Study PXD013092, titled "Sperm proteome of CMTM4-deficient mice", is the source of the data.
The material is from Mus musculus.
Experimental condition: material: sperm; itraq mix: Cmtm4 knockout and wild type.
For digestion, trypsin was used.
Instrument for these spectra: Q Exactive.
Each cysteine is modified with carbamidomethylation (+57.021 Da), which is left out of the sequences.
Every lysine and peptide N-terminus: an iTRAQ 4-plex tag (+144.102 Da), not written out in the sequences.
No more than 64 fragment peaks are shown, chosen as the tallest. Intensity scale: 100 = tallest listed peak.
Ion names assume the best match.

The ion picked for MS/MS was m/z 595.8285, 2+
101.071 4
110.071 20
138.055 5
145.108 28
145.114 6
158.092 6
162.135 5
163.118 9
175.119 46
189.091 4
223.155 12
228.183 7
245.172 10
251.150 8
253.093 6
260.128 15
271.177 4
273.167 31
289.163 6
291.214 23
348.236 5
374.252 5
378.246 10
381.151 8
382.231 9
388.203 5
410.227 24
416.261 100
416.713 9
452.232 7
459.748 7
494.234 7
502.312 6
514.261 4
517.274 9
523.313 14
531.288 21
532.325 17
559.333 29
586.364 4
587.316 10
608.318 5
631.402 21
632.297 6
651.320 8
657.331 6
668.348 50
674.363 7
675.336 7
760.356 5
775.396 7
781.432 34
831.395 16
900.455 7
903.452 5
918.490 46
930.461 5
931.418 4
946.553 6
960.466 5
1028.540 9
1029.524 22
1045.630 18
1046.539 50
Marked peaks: 101.071 immonium Q, 110.071 immonium H, 145.108 cleaved tag, 158.092 y1-NH3, 175.119 y1, 223.155 HI-CO internal, 245.172 a1, 251.150 HI internal, 253.093 HD internal, 271.177 y2-NH3, 273.167 b1, 381.151 HDGA internal, 382.231 a2, 388.203 b5²⁺, 410.227 b2, 416.261 y4, 416.713 b6²⁺, 452.232 b7²⁺, 459.748 y8²⁺, 514.261 y5-NH3, 523.313 b3, 531.288 y5, 587.316 precursor-NH3²⁺, 651.320 y6-NH3, 668.348 y6, 775.396 b5, 781.432 y7, 903.452 b7, 918.490 y8
Possible peptides:
1. QHIHDGALR (0.99)
Monoisotopic mass: 1189.6438 Da
Mass error: -1.1 ppm
Matched intensity: 59%
Backbone bonds with an ion: 8 of 8
Protein's organism: Mus musculus
Observed mass: 1189.642 Da
Order not shown by the fragments: none